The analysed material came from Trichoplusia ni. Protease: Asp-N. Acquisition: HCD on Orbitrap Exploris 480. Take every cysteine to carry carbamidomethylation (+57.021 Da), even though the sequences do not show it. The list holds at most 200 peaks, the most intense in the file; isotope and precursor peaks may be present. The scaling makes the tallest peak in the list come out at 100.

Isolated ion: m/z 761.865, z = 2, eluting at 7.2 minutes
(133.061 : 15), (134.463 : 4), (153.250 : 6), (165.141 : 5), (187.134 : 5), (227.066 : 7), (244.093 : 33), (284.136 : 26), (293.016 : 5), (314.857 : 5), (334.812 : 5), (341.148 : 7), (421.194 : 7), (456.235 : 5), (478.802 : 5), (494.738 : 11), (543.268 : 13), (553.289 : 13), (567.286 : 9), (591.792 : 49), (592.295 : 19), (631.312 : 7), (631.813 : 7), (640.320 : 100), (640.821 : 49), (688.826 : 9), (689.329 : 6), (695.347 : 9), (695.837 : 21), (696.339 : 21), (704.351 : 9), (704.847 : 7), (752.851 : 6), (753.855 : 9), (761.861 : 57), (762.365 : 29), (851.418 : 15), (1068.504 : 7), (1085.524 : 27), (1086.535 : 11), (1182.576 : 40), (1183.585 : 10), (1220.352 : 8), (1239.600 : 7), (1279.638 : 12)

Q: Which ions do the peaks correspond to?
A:
227.066,b2-17
244.093,b2
284.136,y2
341.148,b3
421.194,y3
494.738,y7(2+)
543.268,y8(2+)
591.792,y9(2+)
592.295,y9(2+) 13C
640.320,y10(2+)
640.821,y10(2+) 13C
688.826,b11(2+)
689.329,b11(2+) 13C
695.837,y11-17(2+)
696.339,y11-17(2+) 13C
704.351,y11(2+)
704.847,y11(2+) 13C
752.851,precursor-18(2+)
761.861,precursor(2+)
762.365,precursor(2+) 13C
851.418,y6
1068.504,y8-17
1085.524,y8
1086.535,y8 13C
1182.576,y9
1183.585,y9 13C
1239.600,b10
1279.638,y10

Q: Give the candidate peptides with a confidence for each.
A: DQPPPHHRHHHQ 99%

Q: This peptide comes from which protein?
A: Ankyrin repeat domain-containing protein 17 isoform X1 (LOC113496677, A0A7E5VUF2), residues 160 to 171.

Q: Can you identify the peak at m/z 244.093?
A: The peak at m/z 244.093 belongs to b2, i.e. the first 2 residues (DQ), charge 1+.